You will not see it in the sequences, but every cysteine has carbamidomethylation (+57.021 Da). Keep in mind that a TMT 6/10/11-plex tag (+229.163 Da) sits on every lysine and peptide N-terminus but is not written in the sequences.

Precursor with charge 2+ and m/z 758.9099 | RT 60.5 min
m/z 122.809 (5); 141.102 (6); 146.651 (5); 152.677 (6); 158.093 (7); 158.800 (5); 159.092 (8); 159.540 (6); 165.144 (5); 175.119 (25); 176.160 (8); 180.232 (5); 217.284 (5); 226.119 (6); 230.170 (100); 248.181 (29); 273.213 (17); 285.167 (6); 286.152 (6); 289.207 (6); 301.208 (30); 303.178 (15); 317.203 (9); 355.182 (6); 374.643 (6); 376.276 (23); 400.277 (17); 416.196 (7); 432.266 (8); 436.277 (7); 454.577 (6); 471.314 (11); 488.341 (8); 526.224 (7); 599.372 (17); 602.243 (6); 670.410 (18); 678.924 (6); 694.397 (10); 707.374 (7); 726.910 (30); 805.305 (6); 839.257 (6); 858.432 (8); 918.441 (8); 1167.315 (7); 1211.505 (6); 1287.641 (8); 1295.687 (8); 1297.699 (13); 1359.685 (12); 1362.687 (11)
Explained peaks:
175.119: y1 +R
303.178: y2 +Q
918.441: y7
301.208: b1 +A
400.277: b2 +V
471.314: b3 +A
599.372: b4 +Q
670.410: b5 +A
158.093: y1-NH3
285.167: y2-H2O
286.152: y2-NH3
273.213: a1
416.196: int WTQ
159.092: imm. W
230.170: whole tag
Potential peptides: {"AVAQAWTQEQR": "99%"}
Modified residues: only the fixed ones | Molecular formula: C63[13C]4H106N19[15N]O20 | Monoisotopic mass: 1515.7997 Da | Cleavages seen: 7 of 10 | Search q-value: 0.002 | Neutral mass: 1515.805 Da

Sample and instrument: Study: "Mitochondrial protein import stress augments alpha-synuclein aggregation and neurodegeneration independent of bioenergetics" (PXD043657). Species: Mus musculus. The protease here was trypsin. Instrument used: Orbitrap Fusion Lumos.